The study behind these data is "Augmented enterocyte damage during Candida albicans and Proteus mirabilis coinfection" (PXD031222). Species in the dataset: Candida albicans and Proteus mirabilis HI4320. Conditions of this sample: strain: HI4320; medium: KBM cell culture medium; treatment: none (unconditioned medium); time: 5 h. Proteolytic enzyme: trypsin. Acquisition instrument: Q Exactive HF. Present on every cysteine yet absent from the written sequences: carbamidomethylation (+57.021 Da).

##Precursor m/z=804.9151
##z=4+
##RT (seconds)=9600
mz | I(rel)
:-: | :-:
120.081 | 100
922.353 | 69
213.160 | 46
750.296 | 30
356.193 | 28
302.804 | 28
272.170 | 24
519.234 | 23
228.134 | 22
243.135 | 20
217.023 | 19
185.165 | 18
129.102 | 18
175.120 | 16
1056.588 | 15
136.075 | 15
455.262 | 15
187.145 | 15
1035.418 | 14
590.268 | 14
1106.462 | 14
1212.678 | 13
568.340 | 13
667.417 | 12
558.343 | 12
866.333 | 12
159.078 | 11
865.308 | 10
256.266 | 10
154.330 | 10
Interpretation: INQLVVKPTLQTTLDDAIFAIGDCASCPR (0.90)
PTMs: only the fixed ones
Formula: C139H230N38O45S2
Theoretical neutral mass: 3215.6319 Da
Explained intensity: 69%
Backbone bonds with an ion: 12 of 28
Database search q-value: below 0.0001
Protein match: NADH dehydrogenase (ndh, B4EVE9)
Peak assignments: immonium F at 120.081, y1 at 175.120, LV-CO internal at 185.165, LV internal at 213.160, b2 at 228.134, y2 at 272.170, b3 at 356.193, NQLV internal at 455.262, y4 at 519.234, b5 at 568.340, y5 at 590.268, b6 at 667.417, y6 at 750.296, y8 at 922.353, y9 at 1035.418, y10 at 1106.462